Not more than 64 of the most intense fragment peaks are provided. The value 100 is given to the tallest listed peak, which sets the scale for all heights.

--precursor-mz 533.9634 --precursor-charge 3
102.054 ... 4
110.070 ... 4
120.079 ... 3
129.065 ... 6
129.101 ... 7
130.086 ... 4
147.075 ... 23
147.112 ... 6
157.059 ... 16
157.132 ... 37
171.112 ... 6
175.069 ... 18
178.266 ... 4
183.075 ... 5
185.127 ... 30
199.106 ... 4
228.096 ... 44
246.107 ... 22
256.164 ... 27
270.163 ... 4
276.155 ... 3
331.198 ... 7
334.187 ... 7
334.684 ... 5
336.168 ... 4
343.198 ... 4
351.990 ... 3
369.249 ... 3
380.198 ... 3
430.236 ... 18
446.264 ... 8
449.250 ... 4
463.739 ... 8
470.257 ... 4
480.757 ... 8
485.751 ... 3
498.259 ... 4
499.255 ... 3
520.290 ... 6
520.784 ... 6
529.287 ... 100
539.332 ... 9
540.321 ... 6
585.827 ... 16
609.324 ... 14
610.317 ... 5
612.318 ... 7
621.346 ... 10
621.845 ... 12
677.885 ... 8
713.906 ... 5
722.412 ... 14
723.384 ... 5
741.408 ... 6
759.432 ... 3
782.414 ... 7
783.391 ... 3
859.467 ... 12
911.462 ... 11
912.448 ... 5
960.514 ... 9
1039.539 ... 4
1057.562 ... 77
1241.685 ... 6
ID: SSAIAIPTHLYGLEK (confidence 99%)
PTMs: none
Mass error: +1.0 ppm
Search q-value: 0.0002
Residues the ladder does not order: G12-L13
Labelled peaks: 147.112 = y1, 276.155 = y2, 446.264 = y4, 609.324 = y5, 722.412 = y6, 859.467 = y7, 960.514 = y8, 480.757 = y8²⁺, 1057.562 = y9, 529.287 = y9²⁺, 585.827 = y10²⁺, 1241.685 = y11, 621.346 = y11²⁺, 677.885 = y12²⁺, 175.069 = b2, 246.107 = b3, 430.236 = b5, 741.408 = b8, 129.101 = y1-H2O, 130.086 = y1-NH3, 1039.539 = y9-H2O, 520.290 = y9-H2O²⁺, 157.059 = b2-H2O, 228.096 = b3-H2O, 147.075 = a2, 157.132 = internal-AI-CO, 171.112 = internal-GL, 185.127 = internal-AI, 199.106 = internal-PT, 256.164 = internal-AIA, 336.168 = internal-PTH, 343.198 = internal-SAIA, 369.249 = internal-AIAI, 449.250 = internal-IPTH, 102.054 = immonium E, 110.070 = immonium H, 621.845 = y11²⁺ 13C

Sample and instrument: Conditions of this sample: organism: Saccharomyces cerevisiae. Proteins were subjected to digestion with trypsin. Fragmentation used: HCD.